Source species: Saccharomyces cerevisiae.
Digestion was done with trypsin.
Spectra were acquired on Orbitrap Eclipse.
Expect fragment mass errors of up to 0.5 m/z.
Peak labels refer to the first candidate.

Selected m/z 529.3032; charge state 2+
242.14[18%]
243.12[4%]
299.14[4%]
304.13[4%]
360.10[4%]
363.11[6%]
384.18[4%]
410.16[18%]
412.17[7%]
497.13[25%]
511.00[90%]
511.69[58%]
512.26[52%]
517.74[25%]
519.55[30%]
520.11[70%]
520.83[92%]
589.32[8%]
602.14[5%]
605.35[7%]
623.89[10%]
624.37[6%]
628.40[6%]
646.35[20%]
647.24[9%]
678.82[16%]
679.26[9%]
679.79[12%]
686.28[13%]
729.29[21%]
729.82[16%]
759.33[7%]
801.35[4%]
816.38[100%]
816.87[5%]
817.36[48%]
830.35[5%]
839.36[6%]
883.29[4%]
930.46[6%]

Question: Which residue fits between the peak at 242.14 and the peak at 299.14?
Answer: Taking the difference yields 57.00, in agreement with glycine (G), residue mass 57.02.

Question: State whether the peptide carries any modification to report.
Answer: None to report.

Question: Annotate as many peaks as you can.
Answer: 646.35 = y5 | 759.33 = y6 +L | 816.38 = y7 +G | 242.14 = b2 +IQ | 299.14 = b3 +G | 412.17 = b4 +L | 883.29 = b8 | 628.40 = y5-H2O | 384.18 = a4 | 520.11 = prec-H2O^2 | 647.24 = y5 M+1

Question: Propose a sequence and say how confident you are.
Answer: {"IQGLQETIR": "95%"}

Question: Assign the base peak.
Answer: The peak at m/z 816.38 is assigned to y7, which represents the last 7 residues (GLQETIR), charge 1+.

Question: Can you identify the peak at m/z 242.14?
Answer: What appears at m/z 242.14 is b2, namely the first 2 residues (IQ), charge 1+.

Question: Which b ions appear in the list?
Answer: b2, b3, b4 and b8.